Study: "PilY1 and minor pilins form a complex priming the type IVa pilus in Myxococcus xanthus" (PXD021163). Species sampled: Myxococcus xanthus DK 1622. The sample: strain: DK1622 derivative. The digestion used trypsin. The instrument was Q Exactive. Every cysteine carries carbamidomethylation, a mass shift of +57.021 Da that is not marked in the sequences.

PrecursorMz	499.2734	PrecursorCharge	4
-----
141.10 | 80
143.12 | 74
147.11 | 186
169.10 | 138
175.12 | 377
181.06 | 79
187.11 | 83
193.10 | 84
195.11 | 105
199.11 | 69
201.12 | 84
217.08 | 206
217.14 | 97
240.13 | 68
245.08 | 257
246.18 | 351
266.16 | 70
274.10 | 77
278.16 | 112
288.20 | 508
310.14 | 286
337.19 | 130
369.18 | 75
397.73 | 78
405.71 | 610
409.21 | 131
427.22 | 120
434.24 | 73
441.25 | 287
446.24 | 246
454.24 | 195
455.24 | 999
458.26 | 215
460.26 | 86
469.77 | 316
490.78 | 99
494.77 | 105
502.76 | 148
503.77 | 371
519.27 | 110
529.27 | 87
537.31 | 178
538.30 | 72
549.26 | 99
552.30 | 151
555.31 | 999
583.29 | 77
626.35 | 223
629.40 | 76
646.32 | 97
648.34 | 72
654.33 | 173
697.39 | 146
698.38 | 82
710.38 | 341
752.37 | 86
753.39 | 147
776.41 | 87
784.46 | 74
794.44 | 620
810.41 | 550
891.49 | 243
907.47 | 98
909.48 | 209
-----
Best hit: KHASLTGDVPPPPAAPPDVK, confident, 99%
Elemental formula: C90H144N24O27
Calculated monoisotopic mass: 1993.0633 Da
Explained intensity: 57%
Bond coverage: 11 of 19
From protein: Uncharacterized protein (MXAN_2454, Q1D9J9)
Position in protein: 151-170
Protein's organism: Myxococcus xanthus
Precursor neutral mass: 1993.064 Da
Peak identities:
m/z 141.10: internal-PA-28
m/z 147.11: y1
m/z 169.10: internal-PA
m/z 195.11: internal-PP
m/z 201.12: internal-SL
m/z 240.13: internal-PAA
m/z 246.18: y2
m/z 274.10: internal-TGD
m/z 278.16: y5^2+
m/z 310.14: internal-PPD
m/z 337.19: internal-PPAA
m/z 397.73: y8^2+
m/z 405.71: b8^2+
m/z 434.24: internal-PPPAA
m/z 455.24: b9^2+
m/z 458.26: y4
m/z 494.77: y10^2+
m/z 503.77: b10^2+
m/z 549.26: internal-PAAPPD
m/z 552.30: b11^2+
m/z 555.31: y5
m/z 626.35: y6
m/z 697.39: y7
m/z 794.44: y8
m/z 810.41: b8
m/z 891.49: y9
m/z 909.48: b9